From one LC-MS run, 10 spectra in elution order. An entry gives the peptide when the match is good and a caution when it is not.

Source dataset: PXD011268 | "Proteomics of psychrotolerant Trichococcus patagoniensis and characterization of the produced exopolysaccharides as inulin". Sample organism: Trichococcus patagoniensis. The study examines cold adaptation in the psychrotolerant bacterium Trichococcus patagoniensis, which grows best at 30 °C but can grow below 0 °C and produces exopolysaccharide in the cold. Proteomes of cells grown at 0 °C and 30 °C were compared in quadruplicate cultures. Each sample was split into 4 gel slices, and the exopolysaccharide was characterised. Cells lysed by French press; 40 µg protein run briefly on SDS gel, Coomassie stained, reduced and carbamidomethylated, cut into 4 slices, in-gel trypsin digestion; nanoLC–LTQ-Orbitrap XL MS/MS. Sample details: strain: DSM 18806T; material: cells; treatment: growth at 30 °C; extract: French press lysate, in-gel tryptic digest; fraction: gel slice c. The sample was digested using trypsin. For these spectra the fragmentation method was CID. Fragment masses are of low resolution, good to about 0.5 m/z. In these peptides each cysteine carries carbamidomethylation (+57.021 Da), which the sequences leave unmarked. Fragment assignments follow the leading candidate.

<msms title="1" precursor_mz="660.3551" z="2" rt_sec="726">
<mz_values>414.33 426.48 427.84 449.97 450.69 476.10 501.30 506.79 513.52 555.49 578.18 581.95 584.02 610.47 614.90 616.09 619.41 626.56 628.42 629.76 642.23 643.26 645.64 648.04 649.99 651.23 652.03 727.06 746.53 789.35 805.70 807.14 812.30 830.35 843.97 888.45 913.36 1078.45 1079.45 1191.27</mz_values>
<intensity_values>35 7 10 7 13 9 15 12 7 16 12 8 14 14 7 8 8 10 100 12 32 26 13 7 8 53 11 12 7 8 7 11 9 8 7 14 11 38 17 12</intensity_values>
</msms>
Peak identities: [(414.33, "y4"), (642.23, "y6 +EV"), (830.35, "y8 +TS"), (1078.45, "y10 +TM(+15.99)"), (1191.27, "y11 +I"), (807.14, "b7"), (812.30, "y8-H2O"), (789.35, "b7-H2O"), (888.45, "b8-H2O"), (651.23, "parent-H2O^2"), (1079.45, "y10 isotope")]
Putative peptide: KITM(+15.99)TSEVPAAR
Match confidence: confident, 99%
Close rivals: none found
PTMs: oxidation on M4 | Bond coverage: 6 of 11 | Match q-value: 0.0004

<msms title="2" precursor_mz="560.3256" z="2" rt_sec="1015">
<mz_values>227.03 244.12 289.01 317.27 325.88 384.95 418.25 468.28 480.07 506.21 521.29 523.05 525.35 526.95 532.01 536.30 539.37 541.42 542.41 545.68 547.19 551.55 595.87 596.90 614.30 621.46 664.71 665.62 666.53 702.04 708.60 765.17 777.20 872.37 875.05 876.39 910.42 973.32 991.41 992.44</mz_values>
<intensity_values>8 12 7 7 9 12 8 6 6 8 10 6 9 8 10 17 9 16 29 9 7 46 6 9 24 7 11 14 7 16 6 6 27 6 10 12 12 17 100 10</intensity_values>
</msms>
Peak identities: [(418.25, "y4"), (614.30, "y6 +PV"), (777.20, "y7 +Y"), (876.39, "y8 +V"), (991.41, "y9 +D"), (244.12, "b2 +KD"), (506.21, "b4 +VY"), (702.04, "b6 +PV"), (872.37, "b8 +VA"), (973.32, "b9 +T"), (227.03, "b2-NH3"), (325.88, "b3-NH3"), (551.55, "parent-H2O^2"), (992.44, "y9 isotope")]
Putative peptide: KDVYPVVATK
Match confidence: confident, 99%
Close rivals: none found
PTMs: none | Bond coverage: 7 of 9 | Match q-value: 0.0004

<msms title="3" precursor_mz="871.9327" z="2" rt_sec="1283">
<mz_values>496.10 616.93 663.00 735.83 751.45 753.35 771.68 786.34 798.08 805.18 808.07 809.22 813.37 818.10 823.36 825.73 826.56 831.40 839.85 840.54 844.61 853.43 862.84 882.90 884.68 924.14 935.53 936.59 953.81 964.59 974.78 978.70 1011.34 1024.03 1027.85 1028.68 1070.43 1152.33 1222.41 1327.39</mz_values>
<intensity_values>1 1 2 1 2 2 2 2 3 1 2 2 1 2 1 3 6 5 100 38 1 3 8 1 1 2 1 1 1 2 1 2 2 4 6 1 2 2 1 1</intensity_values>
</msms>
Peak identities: [(862.84, "parent-H2O^2")]
Putative peptide: M(+15.99)RINQYISEAGTTSR
Match confidence: tentative, 60%
Close rivals: none found

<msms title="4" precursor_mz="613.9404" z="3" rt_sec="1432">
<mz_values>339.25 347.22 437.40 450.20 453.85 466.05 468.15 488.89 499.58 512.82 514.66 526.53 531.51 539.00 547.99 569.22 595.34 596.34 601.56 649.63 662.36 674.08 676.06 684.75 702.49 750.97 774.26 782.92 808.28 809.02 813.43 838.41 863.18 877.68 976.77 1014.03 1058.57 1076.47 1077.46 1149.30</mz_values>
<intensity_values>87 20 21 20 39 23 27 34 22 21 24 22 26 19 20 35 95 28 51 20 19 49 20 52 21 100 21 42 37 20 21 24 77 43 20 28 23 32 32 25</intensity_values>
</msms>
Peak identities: [(863.18, "y8"), (684.75, "y13^2"), (1149.30, "b12"), (774.26, "b16-H2O^2"), (838.41, "b17-H2O^2")]
Putative peptide: EAEAAGADYVGDADMVQK
Match confidence: tentative, 60%
Close rivals: none found

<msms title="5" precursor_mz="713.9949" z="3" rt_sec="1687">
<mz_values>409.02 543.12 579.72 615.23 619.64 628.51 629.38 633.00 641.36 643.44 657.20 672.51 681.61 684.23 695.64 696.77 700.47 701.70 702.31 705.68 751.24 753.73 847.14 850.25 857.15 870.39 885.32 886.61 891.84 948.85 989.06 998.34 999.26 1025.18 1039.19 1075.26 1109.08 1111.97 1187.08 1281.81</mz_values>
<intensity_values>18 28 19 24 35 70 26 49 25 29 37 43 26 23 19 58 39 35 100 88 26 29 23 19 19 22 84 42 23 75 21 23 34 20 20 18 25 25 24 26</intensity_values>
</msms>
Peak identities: [(847.14, "b16^2"), (886.61, "b17-H2O^2 or b9")]
Putative peptide: GIPGGEM(+15.99)NNTAEVENYPGFK
Match confidence: tentative, 60%
Close rivals: none found

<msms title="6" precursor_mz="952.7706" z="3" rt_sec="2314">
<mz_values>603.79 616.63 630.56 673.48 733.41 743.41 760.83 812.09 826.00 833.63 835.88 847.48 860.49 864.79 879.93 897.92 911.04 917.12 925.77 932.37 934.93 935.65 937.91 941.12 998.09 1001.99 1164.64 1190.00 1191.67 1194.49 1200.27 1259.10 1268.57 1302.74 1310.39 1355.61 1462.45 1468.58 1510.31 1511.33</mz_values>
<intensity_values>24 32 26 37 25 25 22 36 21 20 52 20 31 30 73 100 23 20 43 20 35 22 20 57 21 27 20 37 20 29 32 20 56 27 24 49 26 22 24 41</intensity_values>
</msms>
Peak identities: [(1355.61, "b24^2")]
Putative peptide: EMTDSGKIEELIQTNTQLM(+15.99)EDNTAE
Match confidence: tentative, 55%
Close rivals: EM(+15.99)TDSGKIEELIQTNTQLMEDNTAE (doubtful, 5%)

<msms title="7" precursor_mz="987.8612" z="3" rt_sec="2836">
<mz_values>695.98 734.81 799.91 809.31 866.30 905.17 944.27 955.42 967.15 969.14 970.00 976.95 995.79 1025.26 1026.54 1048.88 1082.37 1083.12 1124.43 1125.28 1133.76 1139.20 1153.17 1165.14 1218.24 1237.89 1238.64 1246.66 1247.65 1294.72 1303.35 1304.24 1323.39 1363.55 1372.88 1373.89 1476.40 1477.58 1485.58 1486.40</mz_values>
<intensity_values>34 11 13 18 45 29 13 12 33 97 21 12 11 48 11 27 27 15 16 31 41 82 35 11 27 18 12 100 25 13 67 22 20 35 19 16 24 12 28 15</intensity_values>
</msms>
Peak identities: [(695.98, "y6"), (809.31, "y7 +I"), (866.30, "y8 +G"), (1124.43, "y10 +EE"), (1238.64, "y11 +N"), (1485.58, "y13 +SC"), (799.91, "y14^2 +I"), (905.17, "y16^2 +PI"), (969.14, "y17^2 +K"), (1082.37, "y19^2 +NI"), (1139.20, "y20^2 +L"), (1218.24, "y22^2 +SA"), (1246.66, "y23^2 +G"), (1303.35, "y24^2 +L"), (1363.55, "b14"), (1048.88, "b20^2"), (1133.76, "b22^2 +GI"), (1323.39, "b25^2 +YDT"), (1372.88, "b26^2 +V"), (1025.26, "y18^2 or b11"), (1486.40, "y13 isotope")]
Putative peptide: VSGILGSALNIKPIISCNEEGIYDTVAK
Match confidence: confident, 99%
Close rivals: none found
PTMs: only the fixed ones | Bond coverage: 16 of 27 | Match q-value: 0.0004

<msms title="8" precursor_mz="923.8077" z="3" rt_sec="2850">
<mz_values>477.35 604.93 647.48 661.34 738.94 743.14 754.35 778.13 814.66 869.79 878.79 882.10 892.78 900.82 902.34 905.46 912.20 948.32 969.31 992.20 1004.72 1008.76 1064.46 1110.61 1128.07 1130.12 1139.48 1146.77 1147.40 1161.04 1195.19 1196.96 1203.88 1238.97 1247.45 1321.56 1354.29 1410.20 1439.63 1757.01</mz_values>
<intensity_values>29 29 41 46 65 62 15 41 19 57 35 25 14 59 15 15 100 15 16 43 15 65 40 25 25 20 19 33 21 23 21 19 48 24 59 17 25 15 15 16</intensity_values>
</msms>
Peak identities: [(477.35, "y4"), (604.93, "b12^2"), (1321.56, "b13 +I"), (661.34, "b13^2"), (743.14, "b14^2 +Y"), (778.13, "b15^2 +A"), (1757.01, "b17 +SN"), (878.79, "b17^2"), (1146.77, "b21^2"), (1203.88, "b22^2 +N"), (1247.45, "b23^2 +S"), (1110.61, "y9-NH3"), (1195.19, "b22-H2O^2"), (1238.97, "b23-H2O^2 or b23-NH3^2")]
Putative peptide: NGVLPDRNLTAGIYASNLFFENSTR
Match confidence: fairly confident, 90%
Close rivals: none found
PTMs: none | Bond coverage: 8 of 24 | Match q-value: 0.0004

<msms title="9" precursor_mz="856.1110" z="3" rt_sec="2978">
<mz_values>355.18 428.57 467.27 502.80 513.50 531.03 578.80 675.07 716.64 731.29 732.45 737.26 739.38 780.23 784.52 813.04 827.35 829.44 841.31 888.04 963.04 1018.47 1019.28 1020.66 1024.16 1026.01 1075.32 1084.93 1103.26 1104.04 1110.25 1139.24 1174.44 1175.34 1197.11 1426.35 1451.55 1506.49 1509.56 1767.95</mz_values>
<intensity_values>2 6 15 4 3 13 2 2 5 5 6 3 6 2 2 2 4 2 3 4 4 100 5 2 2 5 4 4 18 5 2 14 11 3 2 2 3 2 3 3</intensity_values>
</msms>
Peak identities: [(355.18, "y6^2"), (1018.47, "y19^2"), (1075.32, "y20^2 +I"), (1103.26, "y21^2 +G"), (1139.24, "y22^2 +A"), (1174.44, "y23^2 +A"), (531.03, "b6")]
Putative peptide: AM(+15.99)AAGIPGIQVDGMDMLAVYAVTKK
Match confidence: fairly confident, 90%
Close rivals: none found
PTMs: oxidation on M2 | Bond coverage: 6 of 24 | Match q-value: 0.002

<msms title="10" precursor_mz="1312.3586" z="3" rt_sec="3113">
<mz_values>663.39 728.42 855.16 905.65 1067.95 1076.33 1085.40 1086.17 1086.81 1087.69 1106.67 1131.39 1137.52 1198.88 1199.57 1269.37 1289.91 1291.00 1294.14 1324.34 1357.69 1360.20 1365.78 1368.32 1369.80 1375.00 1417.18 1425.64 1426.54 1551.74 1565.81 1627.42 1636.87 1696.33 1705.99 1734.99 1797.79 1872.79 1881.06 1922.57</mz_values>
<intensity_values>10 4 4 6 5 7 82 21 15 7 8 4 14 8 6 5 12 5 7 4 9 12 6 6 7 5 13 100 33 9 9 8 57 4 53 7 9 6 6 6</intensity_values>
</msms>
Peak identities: [(663.39, "y5"), (1085.40, "y9"), (1375.00, "y24^2"), (1137.52, "y30^3"), (1797.79, "y32^2 +LA"), (1872.79, "b17"), (1289.91, "b23^2"), (1425.64, "b26^2 +SAI"), (1636.87, "b30^2"), (1734.99, "b32^2 +PV"), (1881.06, "b34^2 +YE"), (1565.81, "y14-NH3"), (1696.33, "y30-H2O^2"), (1360.20, "b25-H2O^2"), (1417.18, "b26-NH3^2 or b26-H2O^2")]
Putative peptide: LVELAPADDVYNKPLHPYTESLLSAIPLPDPVYER
Match confidence: fairly confident, 90%
Close rivals: none found
PTMs: none | Bond coverage: 9 of 34 | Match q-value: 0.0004